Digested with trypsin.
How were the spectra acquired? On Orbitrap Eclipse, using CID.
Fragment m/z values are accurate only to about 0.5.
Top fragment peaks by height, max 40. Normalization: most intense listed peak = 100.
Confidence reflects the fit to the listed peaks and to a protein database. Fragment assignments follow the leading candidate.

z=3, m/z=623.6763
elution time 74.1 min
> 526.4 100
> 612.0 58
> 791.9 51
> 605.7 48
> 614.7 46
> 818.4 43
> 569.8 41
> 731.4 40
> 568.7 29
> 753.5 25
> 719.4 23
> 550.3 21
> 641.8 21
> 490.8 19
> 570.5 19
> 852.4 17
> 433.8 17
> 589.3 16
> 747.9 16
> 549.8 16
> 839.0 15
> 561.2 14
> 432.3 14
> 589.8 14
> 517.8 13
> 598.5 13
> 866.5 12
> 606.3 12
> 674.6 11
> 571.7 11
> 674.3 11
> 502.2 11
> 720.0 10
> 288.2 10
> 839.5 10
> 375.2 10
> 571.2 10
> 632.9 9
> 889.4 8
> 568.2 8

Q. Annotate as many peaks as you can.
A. y3 = 375.2; y4 = 432.3; y7 = 674.3; y8 = 731.4; y9 = 818.4; y10 = 889.4; y11^2 = 502.2; b4 = 753.5; b5 = 866.5; b7^2 = 526.4; b8^2 = 569.8; b9^2 = 598.5; b12^2 = 719.4; b13^2 = 747.9

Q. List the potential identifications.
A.
#1 [+304.2071]-SFTLLNASGGNAGTVR (near certain, 99%)